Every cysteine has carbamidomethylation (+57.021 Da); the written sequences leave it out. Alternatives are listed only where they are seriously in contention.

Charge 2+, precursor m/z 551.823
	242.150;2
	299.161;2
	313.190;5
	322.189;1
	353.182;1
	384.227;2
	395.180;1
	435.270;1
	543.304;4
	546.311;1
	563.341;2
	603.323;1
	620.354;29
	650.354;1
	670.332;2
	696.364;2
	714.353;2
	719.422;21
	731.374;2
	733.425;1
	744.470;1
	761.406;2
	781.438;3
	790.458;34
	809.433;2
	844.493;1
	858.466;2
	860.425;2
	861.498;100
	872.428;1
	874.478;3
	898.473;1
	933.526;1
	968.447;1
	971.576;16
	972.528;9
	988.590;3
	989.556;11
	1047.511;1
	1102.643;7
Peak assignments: y2 +FR (322.189) | y3 +L (435.270) | y4 +Q (563.341) | y5 +G (620.354) | y6 +V (719.422) | y7 +A (790.458) | y8 +A (861.498) | y9 +Q (989.556) | b2 +IQ (242.150) | b3 +A (313.190) | b4 +A (384.227) | y4-NH3 (546.311) | y5-NH3 (603.323) | y9-NH3 (972.528) | b7-H2O (650.354) | precursor-NH3^2 (543.304) | precursor (1102.643)
Possible sequences: {"IQAAVGQLFR": "99%"}
Modified residues: none | Molecular formula: C50H83N15O13 | Monoisotopic mass: 1101.6295 Da | Share of listed intensity explained: 81% | Measured neutral mass: 1101.631 Da | Stretches of unproven order: F9-R10

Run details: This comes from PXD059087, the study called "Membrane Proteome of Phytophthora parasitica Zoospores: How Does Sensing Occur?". The sample material stems from Phytophthora nicotianae. Sample conditions: material: zoospore flagella membrane fraction; time: zoospore stage; medium: V8 liquid medium, then 2% water agar for 7 days, zoospores released in water; extract: membrane-enriched (Mem-PER), SDS-PAGE gel band in-gel tryptic digest. Digestion: trypsin. Spectra were acquired on timsTOF Pro.